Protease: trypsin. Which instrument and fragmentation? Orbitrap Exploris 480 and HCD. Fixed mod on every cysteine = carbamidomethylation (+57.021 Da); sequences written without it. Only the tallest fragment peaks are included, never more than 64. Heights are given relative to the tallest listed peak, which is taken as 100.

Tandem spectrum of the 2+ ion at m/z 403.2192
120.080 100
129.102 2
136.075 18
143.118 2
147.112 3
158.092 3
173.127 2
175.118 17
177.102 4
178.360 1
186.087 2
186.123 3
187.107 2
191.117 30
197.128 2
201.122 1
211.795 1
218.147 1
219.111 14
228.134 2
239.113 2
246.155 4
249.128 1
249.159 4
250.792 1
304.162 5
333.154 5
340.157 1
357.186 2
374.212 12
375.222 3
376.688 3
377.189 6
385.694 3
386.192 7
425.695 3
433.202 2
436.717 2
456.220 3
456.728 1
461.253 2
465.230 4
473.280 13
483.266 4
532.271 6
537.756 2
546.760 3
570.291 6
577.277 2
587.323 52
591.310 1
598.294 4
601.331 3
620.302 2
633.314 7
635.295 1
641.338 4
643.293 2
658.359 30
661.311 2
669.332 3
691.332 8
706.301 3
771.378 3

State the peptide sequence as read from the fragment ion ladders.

With m/z 403.2192 and charge 2+, the precursor has a neutral mass of 804.424 Da.

y series, C-terminal end first, starting from the mass of water plus a proton (19.018):
y1 175.118: +156.100 = R
y2 246.155: +71.037 = A
y3 374.212: +128.057 = Q
y4 473.280: +99.068 = V
y5 587.323: +114.043 = N
y6 658.359: +71.036 = A
MH+ - last y ion: 147.07 = F

b ladder from the N-terminus, baseline proton = 1.007:
b2 219.111: +218.104 = perhaps A + F (order unknown)
b3 333.154: +114.043 = N

matched_peptide = FANVQAR; calculated_mass = 804.424 Da.

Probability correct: 0.99
Assignments: 120.080 is F immonium, 158.092 is y1-NH3, 175.118 is y1, 186.087 is internal AN, 191.117 is a2, 219.111 is b2, 228.134 is internal VQ, 246.155 is y2, 333.154 is b3, 357.186 is y3-NH3, 374.212 is y3, 473.280 is y4, 570.291 is y5-NH3, 587.323 is y5, 641.338 is y6-NH3, 658.359 is y6